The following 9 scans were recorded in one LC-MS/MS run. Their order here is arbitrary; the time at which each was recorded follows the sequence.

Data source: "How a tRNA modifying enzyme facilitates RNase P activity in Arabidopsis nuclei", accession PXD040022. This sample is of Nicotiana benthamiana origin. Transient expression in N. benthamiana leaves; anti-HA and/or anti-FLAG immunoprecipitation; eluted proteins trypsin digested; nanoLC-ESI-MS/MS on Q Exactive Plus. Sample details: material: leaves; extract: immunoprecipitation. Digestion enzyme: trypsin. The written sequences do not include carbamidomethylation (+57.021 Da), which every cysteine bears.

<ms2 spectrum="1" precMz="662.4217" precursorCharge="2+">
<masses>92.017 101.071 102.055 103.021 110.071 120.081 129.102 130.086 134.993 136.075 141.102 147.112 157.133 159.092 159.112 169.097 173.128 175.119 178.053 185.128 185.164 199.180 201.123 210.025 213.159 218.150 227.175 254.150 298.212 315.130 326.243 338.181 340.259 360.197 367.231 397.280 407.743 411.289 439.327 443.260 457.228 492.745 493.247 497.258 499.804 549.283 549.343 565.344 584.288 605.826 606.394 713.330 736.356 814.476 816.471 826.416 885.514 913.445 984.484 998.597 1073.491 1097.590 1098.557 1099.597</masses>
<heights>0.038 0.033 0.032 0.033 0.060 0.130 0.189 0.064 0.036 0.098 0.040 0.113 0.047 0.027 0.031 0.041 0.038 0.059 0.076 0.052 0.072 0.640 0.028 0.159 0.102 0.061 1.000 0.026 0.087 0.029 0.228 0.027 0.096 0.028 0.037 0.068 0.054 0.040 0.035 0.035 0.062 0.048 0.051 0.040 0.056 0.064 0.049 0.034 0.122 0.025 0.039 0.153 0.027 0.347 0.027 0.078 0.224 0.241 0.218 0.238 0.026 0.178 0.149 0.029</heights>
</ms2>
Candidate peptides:
  ILVLAPTRELAK	99%
Matched peaks: 147.11 [y1+] | 218.15 [y2+] | 814.48 [y7+] | 407.74 [y7++] | 885.51 [y8+] | 443.26 [y8++] | 998.60 [y9+] | 499.80 [y9++] | 227.18 [b2+] | 326.24 [b3+] | 439.33 [b4+] | 129.10 [y1-H2O+] | 130.09 [y1-NH3+] | 201.12 [y2-NH3+] | 199.18 [a2+] | 141.10 [int. AP-CO] | 157.13 [int. LA-CO] | 169.10 [int. AP] | 185.13 [int. LA] | 185.16 [int. LV-CO] | 213.16 [int. LV] | 397.28 [int. LVLA] | 102.06 [imm. E]
Probable co-eluting peptide: ILLASIESHANR [z=2] - 175.12 [y1+] | 340.26 [b3+] | 360.20 [y3+] | 497.26 [y4+] | 584.29 [y5+] | 713.33 [y6+] | 826.42 [y7+] | 913.45 [y8+] | 984.48 [y9+]
Eluted at 135.6 min

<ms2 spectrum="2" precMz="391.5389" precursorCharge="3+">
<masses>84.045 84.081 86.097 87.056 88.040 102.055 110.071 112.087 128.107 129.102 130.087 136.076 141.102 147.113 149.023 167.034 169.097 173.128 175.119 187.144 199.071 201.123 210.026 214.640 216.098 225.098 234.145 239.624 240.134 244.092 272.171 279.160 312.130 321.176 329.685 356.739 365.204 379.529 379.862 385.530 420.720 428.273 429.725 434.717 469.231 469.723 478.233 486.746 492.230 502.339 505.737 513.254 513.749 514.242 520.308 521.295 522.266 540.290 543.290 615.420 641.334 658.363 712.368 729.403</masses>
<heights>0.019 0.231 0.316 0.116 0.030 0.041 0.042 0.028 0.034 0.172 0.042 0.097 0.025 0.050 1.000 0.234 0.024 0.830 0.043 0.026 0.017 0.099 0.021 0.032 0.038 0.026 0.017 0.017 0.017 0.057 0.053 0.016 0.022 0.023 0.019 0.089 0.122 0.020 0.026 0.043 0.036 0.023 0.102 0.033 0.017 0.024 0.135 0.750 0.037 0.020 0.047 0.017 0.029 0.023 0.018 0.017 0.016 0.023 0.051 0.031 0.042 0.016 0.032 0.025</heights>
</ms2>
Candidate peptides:
  SLNEATERPR	99%
Matched peaks: 175.12 [y1+] | 272.17 [y2+] | 428.27 [y3+] | 214.64 [y3++] | 279.16 [y4++] | 658.36 [y5+] | 329.69 [y5++] | 729.40 [y6+] | 365.20 [y6++] | 429.73 [y7++] | 486.75 [y8++] | 543.29 [y9++] | 201.12 [b2+] | 540.29 [y4-NH3+] | 641.33 [y5-NH3+] | 321.18 [y5-NH3++] | 712.37 [y6-NH3+] | 420.72 [y7-H2O++] | 478.23 [y8-NH3++] | 173.13 [a2+] | 216.10 [int. NE-CO] | 244.09 [int. NE] | 84.05 [imm. E-H2O] | 86.10 [imm. L/I] | 87.06 [imm. N] | 102.06 [imm. E] | 112.09 [imm. R-NH3]
Eluted at 35.9 min

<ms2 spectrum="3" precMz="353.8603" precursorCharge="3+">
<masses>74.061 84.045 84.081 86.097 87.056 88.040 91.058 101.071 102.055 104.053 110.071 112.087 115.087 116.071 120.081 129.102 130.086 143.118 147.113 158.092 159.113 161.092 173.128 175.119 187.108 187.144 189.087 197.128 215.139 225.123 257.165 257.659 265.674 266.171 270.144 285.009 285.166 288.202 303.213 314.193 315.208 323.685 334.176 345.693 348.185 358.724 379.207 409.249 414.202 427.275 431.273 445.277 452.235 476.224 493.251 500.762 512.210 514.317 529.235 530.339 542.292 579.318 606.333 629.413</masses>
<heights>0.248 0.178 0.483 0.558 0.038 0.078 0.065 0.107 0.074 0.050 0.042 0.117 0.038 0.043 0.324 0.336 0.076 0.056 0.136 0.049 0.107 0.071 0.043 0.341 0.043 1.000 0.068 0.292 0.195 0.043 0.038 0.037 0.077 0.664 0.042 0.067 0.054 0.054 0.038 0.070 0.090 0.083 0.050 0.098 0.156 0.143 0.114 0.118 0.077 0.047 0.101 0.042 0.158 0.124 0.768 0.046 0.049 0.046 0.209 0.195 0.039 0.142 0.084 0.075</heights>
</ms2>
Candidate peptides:
  RAGEDSLRR	99%
Matched peaks: 175.12 [y1+] | 266.17 [y4++] | 323.69 [y5++] | 452.24 [y8++] | 285.17 [b3+] | 529.24 [b5+] | 158.09 [y1-NH3+] | 314.19 [y2-NH3+] | 427.28 [y3-NH3+] | 257.17 [y4-H2O++] | 257.66 [y4-NH3++] | 512.21 [b5-NH3+] | 348.19 [precursor-NH3+++] | 84.05 [imm. E-H2O] | 86.10 [imm. L/I] | 88.04 [imm. D] | 102.06 [imm. E] | 112.09 [imm. R-NH3]
Eluted at 44.5 min

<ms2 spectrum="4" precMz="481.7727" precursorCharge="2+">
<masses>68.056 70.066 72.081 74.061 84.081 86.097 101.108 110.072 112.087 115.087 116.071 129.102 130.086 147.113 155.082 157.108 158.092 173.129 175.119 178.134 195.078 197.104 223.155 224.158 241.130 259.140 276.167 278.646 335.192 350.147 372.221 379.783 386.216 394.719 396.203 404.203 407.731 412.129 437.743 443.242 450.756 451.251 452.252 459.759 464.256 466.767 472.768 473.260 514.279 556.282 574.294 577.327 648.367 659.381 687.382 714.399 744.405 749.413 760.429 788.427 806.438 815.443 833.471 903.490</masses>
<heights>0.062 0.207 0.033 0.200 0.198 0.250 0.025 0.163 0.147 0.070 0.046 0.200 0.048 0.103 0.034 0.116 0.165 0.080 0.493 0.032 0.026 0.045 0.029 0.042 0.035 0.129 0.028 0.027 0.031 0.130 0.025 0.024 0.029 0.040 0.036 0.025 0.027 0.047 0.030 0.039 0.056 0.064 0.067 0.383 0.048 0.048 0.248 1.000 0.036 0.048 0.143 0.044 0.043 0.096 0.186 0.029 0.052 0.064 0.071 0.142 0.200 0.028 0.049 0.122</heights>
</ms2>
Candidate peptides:
  RGTASTLTR	99%
Matched peaks: 175.12 [y1+] | 276.17 [y2+] | 577.33 [y5+] | 648.37 [y6+] | 749.41 [y7+] | 806.44 [y8+] | 386.22 [b4+] | 574.29 [b6+] | 687.38 [b7+] | 788.43 [b8+] | 394.72 [b8++] | 157.11 [y1-H2O+] | 158.09 [y1-NH3+] | 259.14 [y2-NH3+] | 372.22 [y3-NH3+] | 197.10 [b2-NH3+] | 556.28 [b6-H2O+] | 278.65 [b6-H2O++] | 335.19 [b7-H2O++] | 659.38 [a7+] | 760.43 [a8+] | 472.77 [precursor-H2O++] | 473.26 [precursor-NH3++] | 74.06 [imm. T] | 86.10 [imm. L/I] | 112.09 [imm. R-NH3]
Eluted at 22.9 min

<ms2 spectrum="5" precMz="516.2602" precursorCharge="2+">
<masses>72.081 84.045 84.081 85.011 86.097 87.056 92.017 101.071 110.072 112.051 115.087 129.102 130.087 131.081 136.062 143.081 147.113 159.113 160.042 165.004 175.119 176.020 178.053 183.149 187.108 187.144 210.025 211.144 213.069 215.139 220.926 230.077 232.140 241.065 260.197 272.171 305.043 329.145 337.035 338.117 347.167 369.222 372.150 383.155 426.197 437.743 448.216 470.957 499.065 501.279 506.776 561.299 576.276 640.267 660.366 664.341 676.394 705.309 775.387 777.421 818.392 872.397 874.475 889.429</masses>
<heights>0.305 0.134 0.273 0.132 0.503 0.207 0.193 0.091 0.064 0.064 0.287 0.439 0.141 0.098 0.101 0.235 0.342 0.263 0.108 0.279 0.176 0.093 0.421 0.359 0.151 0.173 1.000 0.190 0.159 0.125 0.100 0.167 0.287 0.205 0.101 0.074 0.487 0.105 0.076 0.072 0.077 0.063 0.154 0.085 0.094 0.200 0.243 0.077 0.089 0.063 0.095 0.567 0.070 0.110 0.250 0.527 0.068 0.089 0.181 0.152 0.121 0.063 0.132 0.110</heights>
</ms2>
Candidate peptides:
  AANDVLTDGR	99%
Matched peaks: 175.12 [y1+] | 232.14 [y2+] | 347.17 [y3+] | 448.22 [y4+] | 561.30 [y5+] | 660.37 [y6+] | 775.39 [y7+] | 889.43 [y8+] | 143.08 [b2+] | 372.15 [b4+] | 872.40 [y8-NH3+] | 115.09 [a2+] | 329.15 [int. NDV] | 72.08 [imm. V] | 86.10 [imm. L/I] | 87.06 [imm. N]
Eluted at 49.1 min

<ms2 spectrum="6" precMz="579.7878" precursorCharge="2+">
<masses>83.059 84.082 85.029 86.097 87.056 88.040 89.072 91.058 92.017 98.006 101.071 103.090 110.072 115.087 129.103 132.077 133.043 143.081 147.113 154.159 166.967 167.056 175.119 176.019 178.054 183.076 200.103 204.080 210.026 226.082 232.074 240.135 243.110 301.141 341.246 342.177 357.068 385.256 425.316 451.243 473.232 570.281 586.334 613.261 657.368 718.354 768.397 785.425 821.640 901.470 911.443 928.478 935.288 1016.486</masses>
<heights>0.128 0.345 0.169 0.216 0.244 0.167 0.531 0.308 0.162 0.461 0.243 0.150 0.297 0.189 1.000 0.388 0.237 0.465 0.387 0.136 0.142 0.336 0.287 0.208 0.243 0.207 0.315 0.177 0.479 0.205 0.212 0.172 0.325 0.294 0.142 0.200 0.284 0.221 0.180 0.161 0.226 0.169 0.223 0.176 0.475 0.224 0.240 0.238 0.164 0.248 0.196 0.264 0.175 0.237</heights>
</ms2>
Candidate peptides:
  AAACQANSPIR	99%
Matched peaks: 175.12 [y1+] | 385.26 [y3+] | 586.33 [y5+] | 657.37 [y6+] | 785.43 [y7+] | 473.23 [y8++] | 1016.49 [y9+] | 143.08 [b2+] | 768.40 [y7-NH3+] | 115.09 [a2+] | 86.10 [imm. L/I] | 87.06 [imm. N] | 101.07 [imm. Q] | 133.04 [imm. C(cam)]
Eluted at 37.0 min

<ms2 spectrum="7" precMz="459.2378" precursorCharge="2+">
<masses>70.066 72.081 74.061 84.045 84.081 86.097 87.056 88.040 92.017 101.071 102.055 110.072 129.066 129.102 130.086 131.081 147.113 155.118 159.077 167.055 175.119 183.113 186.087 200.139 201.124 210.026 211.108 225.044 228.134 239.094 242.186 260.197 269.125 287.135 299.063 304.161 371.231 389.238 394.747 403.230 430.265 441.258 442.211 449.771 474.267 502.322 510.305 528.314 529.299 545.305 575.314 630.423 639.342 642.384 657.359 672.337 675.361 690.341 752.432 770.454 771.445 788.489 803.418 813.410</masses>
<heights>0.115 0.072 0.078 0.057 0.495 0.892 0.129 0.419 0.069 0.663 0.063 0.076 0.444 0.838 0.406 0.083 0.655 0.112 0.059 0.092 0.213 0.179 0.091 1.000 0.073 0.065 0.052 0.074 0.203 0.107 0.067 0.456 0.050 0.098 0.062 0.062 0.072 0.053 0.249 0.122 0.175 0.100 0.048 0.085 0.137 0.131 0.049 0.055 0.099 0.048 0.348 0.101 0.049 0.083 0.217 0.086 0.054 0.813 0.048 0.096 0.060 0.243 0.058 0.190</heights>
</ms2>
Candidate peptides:
  NLDTAVER	99%
Matched peaks: 175.12 [y1+] | 304.16 [y2+] | 403.23 [y3+] | 474.27 [y4+] | 575.31 [y5+] | 690.34 [y6+] | 803.42 [y7+] | 228.13 [b2+] | 287.14 [y2-NH3+] | 672.34 [y6-H2O+] | 211.11 [b2-NH3+] | 87.06 [a1+] | 200.14 [a2+] | 72.08 [imm. V] | 74.06 [imm. T] | 84.05 [imm. E-H2O] | 86.10 [imm. L/I] | 88.04 [imm. D] | 102.06 [imm. E]
Eluted at 44.2 min

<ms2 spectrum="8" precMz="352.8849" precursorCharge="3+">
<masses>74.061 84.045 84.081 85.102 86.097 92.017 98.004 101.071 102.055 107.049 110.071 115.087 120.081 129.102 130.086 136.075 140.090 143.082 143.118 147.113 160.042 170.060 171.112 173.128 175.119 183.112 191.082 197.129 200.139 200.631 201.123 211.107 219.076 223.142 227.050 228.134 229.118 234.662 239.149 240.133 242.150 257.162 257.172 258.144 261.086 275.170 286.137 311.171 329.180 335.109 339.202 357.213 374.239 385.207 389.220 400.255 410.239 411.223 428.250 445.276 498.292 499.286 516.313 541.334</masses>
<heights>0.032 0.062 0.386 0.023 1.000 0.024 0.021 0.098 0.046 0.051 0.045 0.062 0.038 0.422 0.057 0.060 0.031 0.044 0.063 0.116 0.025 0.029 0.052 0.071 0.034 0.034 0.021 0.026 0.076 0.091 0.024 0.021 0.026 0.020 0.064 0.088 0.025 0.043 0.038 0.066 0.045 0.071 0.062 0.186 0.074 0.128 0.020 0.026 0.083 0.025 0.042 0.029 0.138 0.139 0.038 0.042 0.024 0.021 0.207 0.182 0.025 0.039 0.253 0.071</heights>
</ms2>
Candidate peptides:
  AKEVIAAVQK	99%
Matched peaks: 147.11 [y1+] | 74.06 [y1++] | 275.17 [y2+] | 374.24 [y3+] | 445.28 [y4+] | 223.14 [y4++] | 516.31 [y5+] | 200.14 [b2+] | 329.18 [b3+] | 428.25 [b4+] | 541.33 [b5+] | 129.10 [y1-H2O+] | 130.09 [y1-NH3+] | 257.16 [y2-H2O+] | 258.14 [y2-NH3+] | 357.21 [y3-NH3+] | 499.29 [y5-NH3+] | 183.11 [b2-NH3+] | 311.17 [b3-H2O+] | 410.24 [b4-H2O+] | 411.22 [b4-NH3+] | 400.26 [a4+] | 115.09 [int. AA-CO] | 143.08 [int. AA] | 143.12 [int. AV-CO] | 171.11 [int. AV] | 201.12 [int. EV-CO] | 211.11 [int. EV-H2O] | 228.13 [int. VQ] | 229.12 [int. EV] | 242.15 [int. AAV] | 84.05 [imm. E-H2O] | 84.08 [imm. K-NH3] | 86.10 [imm. L/I] | 101.07 [imm. Q] | 102.06 [imm. E]
Eluted at 42.0 min

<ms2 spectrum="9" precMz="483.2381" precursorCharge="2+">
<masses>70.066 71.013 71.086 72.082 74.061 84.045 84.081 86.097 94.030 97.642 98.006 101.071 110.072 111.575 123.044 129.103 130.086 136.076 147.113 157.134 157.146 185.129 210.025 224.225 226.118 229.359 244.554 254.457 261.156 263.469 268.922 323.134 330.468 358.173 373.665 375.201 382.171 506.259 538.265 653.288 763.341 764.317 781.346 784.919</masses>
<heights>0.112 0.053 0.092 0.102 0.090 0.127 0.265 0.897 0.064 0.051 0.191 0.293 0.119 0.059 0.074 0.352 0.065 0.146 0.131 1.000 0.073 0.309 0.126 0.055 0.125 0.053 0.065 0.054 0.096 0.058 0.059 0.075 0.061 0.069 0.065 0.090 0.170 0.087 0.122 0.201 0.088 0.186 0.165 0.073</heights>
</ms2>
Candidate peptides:
  ALQDYNNK	99%
Matched peaks: 147.11 [y1+] | 261.16 [y2+] | 375.20 [y3+] | 538.27 [y4+] | 653.29 [y5+] | 781.35 [y6+] | 185.13 [b2+] | 129.10 [y1-H2O+] | 130.09 [y1-NH3+] | 358.17 [y3-NH3+] | 763.34 [y6-H2O+] | 764.32 [y6-NH3+] | 382.17 [y6-H2O++] | 157.13 [a2+] | 84.05 [imm. Q-NH3] | 84.08 [imm. K-NH3] | 86.10 [imm. L/I] | 101.07 [imm. Q] | 136.08 [imm. Y]
Eluted at 30.4 min